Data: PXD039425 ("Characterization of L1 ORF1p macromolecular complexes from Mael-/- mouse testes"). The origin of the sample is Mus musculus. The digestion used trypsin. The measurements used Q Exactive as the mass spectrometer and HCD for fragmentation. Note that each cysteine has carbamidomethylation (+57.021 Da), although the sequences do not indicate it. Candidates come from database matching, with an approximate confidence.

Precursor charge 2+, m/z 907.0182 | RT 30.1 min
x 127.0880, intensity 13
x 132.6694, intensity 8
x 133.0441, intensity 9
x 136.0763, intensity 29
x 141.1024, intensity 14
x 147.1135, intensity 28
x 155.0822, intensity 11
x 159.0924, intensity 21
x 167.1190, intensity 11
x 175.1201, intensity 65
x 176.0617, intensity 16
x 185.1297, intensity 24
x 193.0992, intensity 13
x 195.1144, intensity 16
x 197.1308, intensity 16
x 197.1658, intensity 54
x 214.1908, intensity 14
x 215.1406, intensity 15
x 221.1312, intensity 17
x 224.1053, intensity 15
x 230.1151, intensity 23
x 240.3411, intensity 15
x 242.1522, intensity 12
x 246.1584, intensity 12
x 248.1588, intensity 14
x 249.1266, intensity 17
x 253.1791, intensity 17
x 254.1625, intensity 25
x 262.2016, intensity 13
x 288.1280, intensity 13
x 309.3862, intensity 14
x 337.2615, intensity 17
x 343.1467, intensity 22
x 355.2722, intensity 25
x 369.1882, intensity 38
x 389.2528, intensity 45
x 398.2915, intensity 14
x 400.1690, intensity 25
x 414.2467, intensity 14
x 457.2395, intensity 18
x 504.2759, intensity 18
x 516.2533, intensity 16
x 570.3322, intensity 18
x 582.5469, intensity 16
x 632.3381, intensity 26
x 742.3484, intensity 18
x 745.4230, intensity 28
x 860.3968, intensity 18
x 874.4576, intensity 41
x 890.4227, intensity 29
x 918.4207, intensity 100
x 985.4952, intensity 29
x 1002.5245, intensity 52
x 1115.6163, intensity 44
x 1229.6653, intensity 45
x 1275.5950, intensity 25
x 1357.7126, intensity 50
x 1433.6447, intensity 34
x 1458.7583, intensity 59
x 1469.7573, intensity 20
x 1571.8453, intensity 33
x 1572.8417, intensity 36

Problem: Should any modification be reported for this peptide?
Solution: Negative.

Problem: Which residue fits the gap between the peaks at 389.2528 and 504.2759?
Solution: The gap equals 115.0231 and corresponds to aspartate (D), which has a residue mass of 115.0269.

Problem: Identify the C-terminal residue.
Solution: R (arginine).

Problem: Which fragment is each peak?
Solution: {"y1": 175.1201, "y3": 389.2528, "y4": 504.2759, "y5": 632.3381, "y6": 745.4230, "y8": 1002.5245, "y9": 1115.6163, "y11": 1357.7126, "y12": 1458.7583, "y13": 1571.8453, "b3": 355.2722, "y8-NH3": 985.4952, "b3-H2O": 337.2615, "a2": 214.1908, "int LTQN": 457.2395, "y13+i": 1572.8417}

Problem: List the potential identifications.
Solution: KILTQNIQEIQDTIR
Match confidence: high

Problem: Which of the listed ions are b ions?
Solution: b3.

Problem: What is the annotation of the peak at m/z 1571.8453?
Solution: The ion observed at m/z 1571.8453 is y13. It represents the last 13 residues (LTQNIQEIQDTIR), charge 1+.

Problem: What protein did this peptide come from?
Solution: LINE-1 retrotransposable element ORF1 protein (O08905), residues 189 to 203; it is shared, with other genes numbering 6.

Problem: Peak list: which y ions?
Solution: y1, y3, y4, y5, y6, y8, y9, y11, y12 and y13.